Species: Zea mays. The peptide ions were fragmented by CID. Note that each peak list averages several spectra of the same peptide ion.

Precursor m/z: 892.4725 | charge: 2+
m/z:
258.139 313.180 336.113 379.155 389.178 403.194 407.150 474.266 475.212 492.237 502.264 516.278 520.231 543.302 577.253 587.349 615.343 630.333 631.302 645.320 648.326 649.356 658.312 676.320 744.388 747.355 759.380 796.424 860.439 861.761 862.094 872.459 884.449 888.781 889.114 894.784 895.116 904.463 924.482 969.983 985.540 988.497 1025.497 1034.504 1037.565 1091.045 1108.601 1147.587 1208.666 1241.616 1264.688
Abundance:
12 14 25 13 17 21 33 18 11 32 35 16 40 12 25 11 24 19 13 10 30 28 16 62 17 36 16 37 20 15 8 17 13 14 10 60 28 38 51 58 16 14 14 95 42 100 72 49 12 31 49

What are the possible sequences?
* YGDALGVALQFFQVQK | 0.99

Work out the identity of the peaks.
y2-NH3 = 258.139, internal ALQ = 313.180, b3 = 336.113, a4 = 379.155, b4 = 407.150, a5 = 492.237, b5 = 520.231, b6 = 577.253, a7 = 648.326, y5 = 649.356, b7-H2O = 658.312, b7 = 676.320, b8 = 747.355, y6 = 796.424, b9 = 860.439, y7 = 924.482, b10 = 988.497, y8 = 1037.565, y9 = 1108.601, y11 = 1264.688

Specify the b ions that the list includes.
b3, b4, b5, b6, b7, b8, b9 and b10.

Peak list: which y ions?
y5, y6, y7, y8, y9 and y11.

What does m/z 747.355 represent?
The identity of the m/z 747.355 peak is b8: the first 8 residues (YGDALGVA), charge 1+.